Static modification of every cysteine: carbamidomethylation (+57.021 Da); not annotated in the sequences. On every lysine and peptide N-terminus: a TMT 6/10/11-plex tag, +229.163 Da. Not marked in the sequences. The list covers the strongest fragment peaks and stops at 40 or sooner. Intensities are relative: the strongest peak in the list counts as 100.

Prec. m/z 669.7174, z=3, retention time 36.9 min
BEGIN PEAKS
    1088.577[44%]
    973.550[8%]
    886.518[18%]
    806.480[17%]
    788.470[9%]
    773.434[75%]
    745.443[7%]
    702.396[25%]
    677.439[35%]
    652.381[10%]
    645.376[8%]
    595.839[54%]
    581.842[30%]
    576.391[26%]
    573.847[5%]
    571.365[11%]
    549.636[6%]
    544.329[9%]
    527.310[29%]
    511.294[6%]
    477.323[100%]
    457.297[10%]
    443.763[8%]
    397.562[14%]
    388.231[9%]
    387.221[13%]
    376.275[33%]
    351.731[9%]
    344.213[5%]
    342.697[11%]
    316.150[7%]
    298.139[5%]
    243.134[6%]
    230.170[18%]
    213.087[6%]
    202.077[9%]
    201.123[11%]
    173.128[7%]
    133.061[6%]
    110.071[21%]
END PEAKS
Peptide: NISTGALSDLETVTK
Confidence in the match: 99%
PTMs: only the fixed ones; Molecular formula: C81[13C]8H153N19[15N]2O30; Error: +0.1 ppm; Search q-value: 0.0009; Measured neutral mass: 2006.130 Da; Residues the ladder does not order: none
Peaks accounted for: 376.28 y(1) | 477.32 y(2) | 576.39 y(3) | 677.44 y(4) | 806.48 y(5) | 344.21 b(1) | 457.30 b(2) | 544.33 b(3) | 645.38 b(4) | 702.40 b(5) | 773.43 b(6) | 886.52 b(7) | 973.55 b(8) | 1088.58 b(9) | 788.47 y(5)-H2O | 745.44 a(6) | 173.13 IS-CO internal | 201.12 IS internal | 243.13 LE internal | 298.14 LSD-H2O internal | 316.15 LSD internal | 230.17 intact tag

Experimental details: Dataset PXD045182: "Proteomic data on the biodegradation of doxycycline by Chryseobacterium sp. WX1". This sample is of Chryseobacterium sp. P567 origin. Experimental condition: strain: WX1; material: cells; time: 24 h; medium: doxycycline degradation medium. Digestion enzyme: trypsin. Peptides were fragmented with HCD and the spectra were recorded on Orbitrap Exploris 480.